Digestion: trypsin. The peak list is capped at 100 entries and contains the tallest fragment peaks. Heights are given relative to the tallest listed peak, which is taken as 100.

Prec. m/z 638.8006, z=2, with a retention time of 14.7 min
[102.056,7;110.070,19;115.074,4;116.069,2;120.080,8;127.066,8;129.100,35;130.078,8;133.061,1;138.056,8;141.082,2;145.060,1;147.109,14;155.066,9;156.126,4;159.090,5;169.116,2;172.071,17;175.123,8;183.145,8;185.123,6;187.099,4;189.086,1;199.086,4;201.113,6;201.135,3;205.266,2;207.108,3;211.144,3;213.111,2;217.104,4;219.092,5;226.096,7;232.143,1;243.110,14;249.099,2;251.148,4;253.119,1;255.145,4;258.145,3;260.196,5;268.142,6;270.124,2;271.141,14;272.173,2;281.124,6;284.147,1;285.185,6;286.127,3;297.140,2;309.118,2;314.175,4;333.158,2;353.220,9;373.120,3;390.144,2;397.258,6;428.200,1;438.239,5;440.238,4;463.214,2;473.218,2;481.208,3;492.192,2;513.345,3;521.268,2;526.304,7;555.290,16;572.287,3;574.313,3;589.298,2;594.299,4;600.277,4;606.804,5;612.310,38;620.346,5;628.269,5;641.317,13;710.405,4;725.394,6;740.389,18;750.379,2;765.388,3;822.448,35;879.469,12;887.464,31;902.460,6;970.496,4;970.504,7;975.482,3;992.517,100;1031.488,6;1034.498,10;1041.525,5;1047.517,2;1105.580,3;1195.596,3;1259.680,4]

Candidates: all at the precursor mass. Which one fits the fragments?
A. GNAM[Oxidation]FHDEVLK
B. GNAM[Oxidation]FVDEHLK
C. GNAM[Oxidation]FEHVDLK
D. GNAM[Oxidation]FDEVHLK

It's B: GNAM[Oxidation]FVDEHLK.

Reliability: confident, 99%
Peak identities:
mz,ion
102.06,imm E
110.07,imm H
120.08,imm F
172.07,b2
243.11,b3
260.20,y2
373.12,b4-NH3
390.14,b4
397.26,y3
473.22,b5-CH4SO
481.21,VDEH internal
526.30,y4
606.80,precursor-CH4SO 2+
641.32,y5
740.39,y6
887.46,y7
970.50,y8-CH4SO
1034.50,y8